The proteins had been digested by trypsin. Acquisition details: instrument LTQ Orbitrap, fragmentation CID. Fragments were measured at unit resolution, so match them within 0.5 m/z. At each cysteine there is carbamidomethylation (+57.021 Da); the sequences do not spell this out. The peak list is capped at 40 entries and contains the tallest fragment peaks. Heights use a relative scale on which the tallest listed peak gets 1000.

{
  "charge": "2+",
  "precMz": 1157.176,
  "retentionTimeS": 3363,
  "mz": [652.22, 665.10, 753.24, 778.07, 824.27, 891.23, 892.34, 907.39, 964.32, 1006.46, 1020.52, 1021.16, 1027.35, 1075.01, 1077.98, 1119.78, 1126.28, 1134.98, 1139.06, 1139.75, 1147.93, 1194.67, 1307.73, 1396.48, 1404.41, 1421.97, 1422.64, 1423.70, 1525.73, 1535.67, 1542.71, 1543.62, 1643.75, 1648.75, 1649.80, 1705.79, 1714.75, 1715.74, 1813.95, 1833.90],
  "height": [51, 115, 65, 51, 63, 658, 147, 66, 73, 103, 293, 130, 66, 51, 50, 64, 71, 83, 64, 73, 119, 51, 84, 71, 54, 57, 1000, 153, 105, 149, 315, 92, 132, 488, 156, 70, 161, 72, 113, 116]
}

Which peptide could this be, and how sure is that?
GTDILVATPGRLLDLIGQGYIK
ID confidence: 99%

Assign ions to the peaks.
665.10 y6; 891.23 y8; 1006.46 y9; 1542.71 y14; 1643.75 y15; 1714.75 y16; 1813.95 y17; 1020.52 y19(2+); 1077.98 y20(2+); 1194.67 b12; 1307.73 b13; 1422.64 b14; 1535.67 b15; 1648.75 b16; 1705.79 b17; 1833.90 b18; 1027.35 b20(2+); 1525.73 y14-17; 652.22 b7-18; 753.24 b8-18; 1147.93 precursor-18(2+); 892.34 y8 iso1; 1423.70 b14 iso1; 1543.62 y14 iso1; 1649.80 b16 iso1; 1715.74 y16 iso1